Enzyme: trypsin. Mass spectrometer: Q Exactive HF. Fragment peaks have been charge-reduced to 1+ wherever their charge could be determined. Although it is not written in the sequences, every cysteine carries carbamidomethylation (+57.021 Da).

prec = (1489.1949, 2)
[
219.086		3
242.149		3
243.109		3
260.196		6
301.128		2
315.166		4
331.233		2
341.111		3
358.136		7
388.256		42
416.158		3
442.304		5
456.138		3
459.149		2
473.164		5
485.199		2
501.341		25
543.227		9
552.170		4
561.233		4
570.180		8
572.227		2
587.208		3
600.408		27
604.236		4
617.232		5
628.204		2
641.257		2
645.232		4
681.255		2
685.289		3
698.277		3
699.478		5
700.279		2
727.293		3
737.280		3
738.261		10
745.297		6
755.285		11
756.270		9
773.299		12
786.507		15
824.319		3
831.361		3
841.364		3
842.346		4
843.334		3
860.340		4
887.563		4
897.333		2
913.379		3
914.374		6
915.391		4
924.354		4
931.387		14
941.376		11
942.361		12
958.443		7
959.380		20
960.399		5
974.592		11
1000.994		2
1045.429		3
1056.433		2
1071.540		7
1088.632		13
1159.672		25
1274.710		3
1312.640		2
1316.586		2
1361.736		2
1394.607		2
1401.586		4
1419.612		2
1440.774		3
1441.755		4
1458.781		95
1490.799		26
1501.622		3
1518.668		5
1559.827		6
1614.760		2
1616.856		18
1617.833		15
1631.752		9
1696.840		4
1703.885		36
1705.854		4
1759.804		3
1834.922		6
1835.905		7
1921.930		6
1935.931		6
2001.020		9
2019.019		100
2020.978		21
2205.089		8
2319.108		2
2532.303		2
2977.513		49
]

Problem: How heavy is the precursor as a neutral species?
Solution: 2976.375 Da [(m/z − 1.00728) × 2].

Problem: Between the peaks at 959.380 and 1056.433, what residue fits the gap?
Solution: Subtraction gives 97.053, which matches the residue mass of proline (P) (97.053).

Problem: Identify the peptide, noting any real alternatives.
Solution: SVQNDDGGWPSMSGTPSDANSTSVVIGALK (99%)

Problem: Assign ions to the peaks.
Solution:
- 260.196: y2
- 331.233: y3
- 388.256: y4
- 501.341: y5
- 600.408: y6
- 699.478: y7
- 786.507: y8
- 887.563: y9
- 974.592: y10
- 1088.632: y11
- 1159.672: y12
- 1274.710: y13
- 1361.736: y14
- 1458.781: y15
- 1559.827: y16
- 1616.856: y17
- 1703.885: y18
- 1834.922: y19
- 1921.930: y20
- 2019.019: y21
- 2205.089: y22
- 2319.108: y24
- 315.166: b3
- 773.299: b8
- 959.380: b9
- 1056.433: b10
- 1440.774: y15-18
- 1441.755: y15-17
- 2001.020: y21-18
- 1000.994: y21-18^2
- 641.257: b6-18
- 698.277: b7-18
- 755.285: b8-18
- 756.270: b8-17
- 941.376: b9-18
- 942.361: b9-17
- 1501.622: b15-18
- 931.387: a9
- 242.149: int(IGA)
- 243.109: int(QN)
- 301.128: int(GGW)
- 358.136: int(QND)
- 416.158: int(DGGW)
- 473.164: int(QNDD)
- 485.199: int(PSDAN)
- 561.233: int(PSMSGT)
- 572.227: int(PSDANS)

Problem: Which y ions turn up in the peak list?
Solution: y2, y3, y4, y5, y6, y7, y8, y9, y10, y11, y12, y13, y14, y15, y16, y17, y18, y19, y20, y21, y22 and y24.

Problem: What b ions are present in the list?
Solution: b3, b8, b9 and b10.

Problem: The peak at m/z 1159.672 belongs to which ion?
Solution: At m/z 1159.672: y12, corresponding to the last 12 residues (ANSTSVVIGALK), charge 1+.

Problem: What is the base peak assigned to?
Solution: It is y21 at m/z 2019.019: the last 21 residues (PSMSGTPSDANSTSVVIGALK), charge 1+.